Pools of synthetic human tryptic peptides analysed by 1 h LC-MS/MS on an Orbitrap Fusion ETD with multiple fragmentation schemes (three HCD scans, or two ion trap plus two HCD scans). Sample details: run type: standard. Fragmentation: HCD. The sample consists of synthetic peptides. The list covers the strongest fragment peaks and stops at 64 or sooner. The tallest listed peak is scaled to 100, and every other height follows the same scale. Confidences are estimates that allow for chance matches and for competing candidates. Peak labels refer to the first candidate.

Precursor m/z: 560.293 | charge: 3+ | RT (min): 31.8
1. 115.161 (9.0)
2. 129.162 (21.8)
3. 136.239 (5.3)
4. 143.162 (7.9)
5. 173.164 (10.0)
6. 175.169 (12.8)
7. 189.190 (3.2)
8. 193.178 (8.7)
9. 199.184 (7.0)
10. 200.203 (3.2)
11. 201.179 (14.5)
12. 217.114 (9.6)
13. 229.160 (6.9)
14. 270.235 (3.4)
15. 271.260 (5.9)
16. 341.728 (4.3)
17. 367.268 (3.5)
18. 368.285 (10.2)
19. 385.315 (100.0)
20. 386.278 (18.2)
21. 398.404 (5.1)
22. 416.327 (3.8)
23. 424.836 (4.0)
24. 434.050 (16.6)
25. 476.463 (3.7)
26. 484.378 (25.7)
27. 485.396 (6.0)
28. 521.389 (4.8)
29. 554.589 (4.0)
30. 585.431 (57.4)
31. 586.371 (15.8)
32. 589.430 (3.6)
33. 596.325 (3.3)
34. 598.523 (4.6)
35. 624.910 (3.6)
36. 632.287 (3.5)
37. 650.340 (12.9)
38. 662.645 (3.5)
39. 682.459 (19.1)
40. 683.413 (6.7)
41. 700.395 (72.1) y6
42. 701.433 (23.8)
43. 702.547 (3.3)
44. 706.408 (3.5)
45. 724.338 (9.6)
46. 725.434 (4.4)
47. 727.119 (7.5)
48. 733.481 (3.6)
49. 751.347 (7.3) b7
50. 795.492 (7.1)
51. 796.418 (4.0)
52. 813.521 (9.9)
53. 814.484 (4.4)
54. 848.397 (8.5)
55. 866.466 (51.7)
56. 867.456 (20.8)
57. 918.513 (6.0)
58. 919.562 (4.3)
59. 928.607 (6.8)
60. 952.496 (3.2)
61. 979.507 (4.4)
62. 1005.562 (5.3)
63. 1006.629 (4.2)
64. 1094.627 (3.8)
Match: AAKYSETDLDTVPLR 0.60
Measured neutral mass: 1677.857 Da